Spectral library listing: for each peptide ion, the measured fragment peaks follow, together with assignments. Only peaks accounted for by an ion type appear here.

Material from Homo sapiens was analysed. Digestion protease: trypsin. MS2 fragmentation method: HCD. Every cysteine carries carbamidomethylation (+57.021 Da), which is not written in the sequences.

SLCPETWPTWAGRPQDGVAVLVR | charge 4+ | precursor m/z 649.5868
x = 102.056 abundance = 0.11 annotation = imm(E)
x = 133.043 abundance = 0.97 annotation = imm(C(cam))
x = 159.092 abundance = 0.81 annotation = imm(W)
x = 171.113 abundance = 0.21 annotation = internal-VA
x = 173.129 abundance = 0.82 annotation = a2+
x = 175.119 abundance = 0.17 annotation = y1+
x = 185.165 abundance = 0.34 annotation = internal-VL-CO
x = 199.108 abundance = 0.27 annotation = internal-PT
x = 201.124 abundance = 0.40 annotation = b2+
x = 213.160 abundance = 0.14 annotation = internal-VL
x = 227.102 abundance = 0.19 annotation = internal-PE
x = 310.140 abundance = 0.15 annotation = internal-PET-H2O
x = 328.151 abundance = 0.26 annotation = internal-PET
x = 361.155 abundance = 0.24 annotation = b3+
x = 387.134 abundance = 0.11 annotation = internal-CPE
x = 488.182 abundance = 0.08 annotation = internal-CPET
x = 514.229 abundance = 0.13 annotation = internal-PETW
x = 557.376 abundance = 0.11 annotation = y5+
x = 574.654 abundance = 0.42 annotation = y16+++
x = 633.869 abundance = 0.55 annotation = y12++
x = 669.387 abundance = 0.77 annotation = y13++
x = 713.466 abundance = 0.18 annotation = y7+
x = 762.428 abundance = 1.00 annotation = y14++
x = 812.950 abundance = 0.61 annotation = y15++
x = 852.473 abundance = 0.65 annotation = y16-H2O++
x = 856.368 abundance = 0.10 annotation = b7-H2O+
x = 861.478 abundance = 0.95 annotation = y16++
x = 874.372 abundance = 0.08 annotation = b7+
x = 996.527 abundance = 0.11 annotation = y18-NH3++
x = 1053.598 abundance = 0.08 annotation = y10+
Conf.: 99%

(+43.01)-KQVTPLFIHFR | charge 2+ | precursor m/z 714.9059
x = 110.071 abundance = 0.07 annotation = imm(H)
x = 120.081 abundance = 0.03 annotation = imm(F)
x = 144.113 abundance = 0.16 annotation = a1+
x = 172.108 abundance = 0.34 annotation = b1+
x = 173.129 abundance = 0.03 annotation = internal-VT-CO
x = 175.119 abundance = 0.13 annotation = y1+
x = 183.112 abundance = 0.03 annotation = internal-VT-H2O
x = 183.149 abundance = 0.08 annotation = internal-PL-CO
x = 201.123 abundance = 0.07 annotation = internal-VT
x = 211.143 abundance = 0.06 annotation = internal-PL
x = 283.139 abundance = 0.80 annotation = b2-NH3+
x = 285.134 abundance = 0.05 annotation = internal-HF
x = 300.166 abundance = 0.15 annotation = b2+
x = 311.172 abundance = 0.03 annotation = internal-QVT-H2O
x = 322.187 abundance = 0.08 annotation = y2+
x = 329.181 abundance = 0.03 annotation = internal-QVT
x = 358.211 abundance = 0.07 annotation = internal-PLF
x = 382.208 abundance = 0.16 annotation = b3-NH3+
x = 399.234 abundance = 0.06 annotation = b3+
x = 442.219 abundance = 0.15 annotation = y3-NH3+
x = 459.244 abundance = 0.16 annotation = y3+
x = 465.270 abundance = 0.07 annotation = y7++
x = 471.295 abundance = 0.03 annotation = internal-PLFI
x = 483.255 abundance = 0.03 annotation = b4-NH3+
x = 572.329 abundance = 0.11 annotation = y4+
x = 608.354 abundance = 0.05 annotation = internal-PLFIH
x = 702.369 abundance = 0.03 annotation = y5-NH3+
x = 719.398 abundance = 0.18 annotation = y5+
x = 832.481 abundance = 0.09 annotation = y6+
x = 912.509 abundance = 0.09 annotation = y7-NH3+
x = 929.535 abundance = 1.00 annotation = y7+
x = 1013.557 abundance = 0.03 annotation = y8-NH3+
x = 1030.581 abundance = 0.37 annotation = y8+
x = 1129.651 abundance = 0.44 annotation = y9+
x = 1240.686 abundance = 0.04 annotation = y10-NH3+
x = 1257.709 abundance = 0.06 annotation = y10+
Conf.: 99%

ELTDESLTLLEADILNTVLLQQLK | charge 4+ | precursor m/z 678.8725
x = 129.102 abundance = 0.08 annotation = y1-H2O+
x = 130.086 abundance = 0.10 annotation = y1-NH3+
x = 147.112 abundance = 0.14 annotation = y1+
x = 173.127 abundance = 0.08 annotation = internal-SL-CO
x = 198.086 abundance = 0.07 annotation = internal-NT-H2O
x = 199.179 abundance = 0.16 annotation = internal-LL-CO
x = 201.122 abundance = 0.16 annotation = internal-SL
x = 215.138 abundance = 0.38 annotation = a2+
x = 216.096 abundance = 0.07 annotation = internal-NT
x = 217.080 abundance = 0.12 annotation = internal-TD
x = 225.122 abundance = 0.15 annotation = b2-H2O+
x = 227.174 abundance = 0.14 annotation = internal-LL
x = 229.116 abundance = 0.07 annotation = internal-DI
x = 242.148 abundance = 0.11 annotation = internal-LQ
x = 243.132 abundance = 0.25 annotation = b2+
x = 245.075 abundance = 0.16 annotation = internal-DE
x = 260.195 abundance = 0.08 annotation = y2+
x = 298.101 abundance = 0.13 annotation = internal-EAD-H2O
x = 300.153 abundance = 0.09 annotation = internal-ADI
x = 316.112 abundance = 0.10 annotation = internal-EAD
x = 326.169 abundance = 0.14 annotation = b3-H2O+
x = 346.122 abundance = 0.13 annotation = internal-TDE
x = 370.205 abundance = 0.12 annotation = internal-LQQ
x = 370.243 abundance = 0.11 annotation = y3-H2O+
x = 371.227 abundance = 0.13 annotation = y3-NH3+
x = 388.253 abundance = 0.15 annotation = y3+
x = 429.196 abundance = 0.14 annotation = internal-LEAD
x = 441.195 abundance = 0.12 annotation = b4-H2O+
x = 483.291 abundance = 0.08 annotation = internal-LLQQ
x = 498.302 abundance = 0.17 annotation = y4-H2O+
x = 499.285 abundance = 0.26 annotation = y4-NH3+
x = 516.311 abundance = 0.26 annotation = y4+
x = 570.237 abundance = 0.10 annotation = b5-H2O+
x = 629.394 abundance = 0.55 annotation = y5+
x = 657.266 abundance = 0.11 annotation = b6-H2O+
x = 742.477 abundance = 1.00 annotation = y6+
x = 841.546 abundance = 0.19 annotation = y7+
x = 871.397 abundance = 0.23 annotation = b8-H2O+
x = 889.409 abundance = 0.07 annotation = b8+
x = 942.593 abundance = 0.12 annotation = y8+
x = 984.480 abundance = 0.10 annotation = b9-H2O+
x = 1056.633 abundance = 0.17 annotation = y9+
x = 1151.707 abundance = 0.08 annotation = y10-H2O+
x = 1169.719 abundance = 0.08 annotation = y10+
Conf.: 99%

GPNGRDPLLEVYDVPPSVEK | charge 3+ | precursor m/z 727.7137
x = 102.056 abundance = 0.07 annotation = imm(E)
x = 127.087 abundance = 0.03 annotation = a2+
x = 129.103 abundance = 0.05 annotation = y1-H2O+
x = 136.076 abundance = 0.21 annotation = imm(Y)
x = 147.113 abundance = 0.04 annotation = y1+
x = 183.149 abundance = 0.03 annotation = internal-PL-CO
x = 201.124 abundance = 0.06 annotation = internal-EV-CO
x = 211.145 abundance = 0.03 annotation = internal-PL
x = 215.140 abundance = 0.03 annotation = internal-LE-CO
x = 229.118 abundance = 0.04 annotation = internal-EV
x = 235.144 abundance = 0.05 annotation = internal-VY-CO
x = 243.134 abundance = 0.08 annotation = internal-LE
x = 263.139 abundance = 0.03 annotation = internal-VY
x = 279.098 abundance = 0.10 annotation = internal-YD
x = 282.145 abundance = 0.03 annotation = internal-PPS
x = 328.685 abundance = 0.05 annotation = y6++
x = 378.167 abundance = 0.11 annotation = internal-VYD
x = 381.213 abundance = 0.04 annotation = internal-VPPS
x = 404.211 abundance = 0.06 annotation = b8++
x = 460.752 abundance = 0.10 annotation = b9++
x = 482.250 abundance = 0.03 annotation = b5+
x = 510.254 abundance = 0.06 annotation = internal-PPSVE
x = 516.270 abundance = 0.05 annotation = b10-H2O++
x = 516.765 abundance = 0.05 annotation = b10-NH3++
x = 525.273 abundance = 0.34 annotation = b10++
x = 559.309 abundance = 0.09 annotation = y5+
x = 574.809 abundance = 0.14 annotation = b11++
x = 597.273 abundance = 0.07 annotation = b6+
x = 638.351 abundance = 0.06 annotation = y6-H2O+
x = 656.362 abundance = 1.00 annotation = y6+
x = 713.853 abundance = 0.10 annotation = b13++
x = 755.431 abundance = 0.21 annotation = y7+
x = 779.416 abundance = 0.03 annotation = a8+
x = 807.411 abundance = 0.16 annotation = b8+
x = 870.457 abundance = 0.26 annotation = y8+
x = 920.496 abundance = 0.15 annotation = b9+
x = 1033.521 abundance = 0.34 annotation = y9+
x = 1049.539 abundance = 0.28 annotation = b10+
x = 1132.588 abundance = 0.07 annotation = y10+
x = 1148.610 abundance = 0.11 annotation = b11+
x = 1261.642 abundance = 0.03 annotation = y11+
Conf.: 99%

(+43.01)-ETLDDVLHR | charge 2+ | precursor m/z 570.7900
x = 102.055 abundance = 0.46 annotation = imm(E)
x = 110.071 abundance = 0.39 annotation = imm(H)
x = 145.061 abundance = 0.25 annotation = a1+
x = 173.056 abundance = 0.79 annotation = b1+
x = 175.119 abundance = 0.78 annotation = y1+
x = 256.093 abundance = 0.26 annotation = b2-H2O+
x = 274.104 abundance = 0.27 annotation = b2+
x = 295.152 abundance = 0.18 annotation = y2-NH3+
x = 312.178 abundance = 0.30 annotation = y2+
x = 344.146 abundance = 0.09 annotation = internal-LDD
x = 408.236 abundance = 0.07 annotation = y3-NH3+
x = 425.263 abundance = 0.27 annotation = y3+
x = 524.331 abundance = 0.52 annotation = y4+
x = 639.358 abundance = 0.48 annotation = y5+
x = 737.357 abundance = 0.07 annotation = y6-NH3+
x = 754.385 abundance = 1.00 annotation = y6+
x = 850.446 abundance = 0.05 annotation = y7-NH3+
x = 867.469 abundance = 0.29 annotation = y7+
x = 968.516 abundance = 0.24 annotation = y8+
Conf.: 99%